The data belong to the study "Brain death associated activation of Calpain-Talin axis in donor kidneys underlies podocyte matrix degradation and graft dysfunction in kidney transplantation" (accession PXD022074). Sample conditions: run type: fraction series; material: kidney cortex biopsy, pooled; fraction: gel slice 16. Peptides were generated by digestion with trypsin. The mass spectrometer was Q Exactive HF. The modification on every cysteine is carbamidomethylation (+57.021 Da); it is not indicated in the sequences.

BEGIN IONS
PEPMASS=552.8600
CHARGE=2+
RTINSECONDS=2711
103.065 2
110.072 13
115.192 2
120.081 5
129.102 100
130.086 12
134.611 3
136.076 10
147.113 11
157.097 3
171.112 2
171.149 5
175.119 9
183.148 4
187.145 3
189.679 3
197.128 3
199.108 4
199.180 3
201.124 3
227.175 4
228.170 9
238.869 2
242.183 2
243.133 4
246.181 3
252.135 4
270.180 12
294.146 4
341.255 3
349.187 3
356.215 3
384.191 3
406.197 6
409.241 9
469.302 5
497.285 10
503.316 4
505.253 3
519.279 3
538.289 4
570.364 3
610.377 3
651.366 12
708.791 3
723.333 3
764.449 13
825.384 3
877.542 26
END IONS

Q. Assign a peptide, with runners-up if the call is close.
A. VKLILEYVK
Estimated confidence: good, 90%

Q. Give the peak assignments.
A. 147.113 -> y1+; 246.181 -> y2+; 409.241 -> y3+; 538.289 -> y4+; 651.366 -> y5+; 764.449 -> y6+; 877.542 -> y7+; 503.316 -> y8++; 228.170 -> b2+; 341.255 -> b3+; 129.102 -> y1-H2O+; 130.086 -> y1-NH3+; 356.215 -> internal-ILE; 406.197 -> internal-LEY; 469.302 -> internal-LILE; 519.279 -> internal-ILEY; 136.076 -> immonium Y

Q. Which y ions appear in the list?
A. y1, y2, y3, y4, y5, y6, y7 and y8.

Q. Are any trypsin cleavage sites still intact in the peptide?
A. 1, namely after K2.

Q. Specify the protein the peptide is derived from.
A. COP9 signalosome complex subunit 6 (COPS6, Q7L5N1), residues 235 to 243.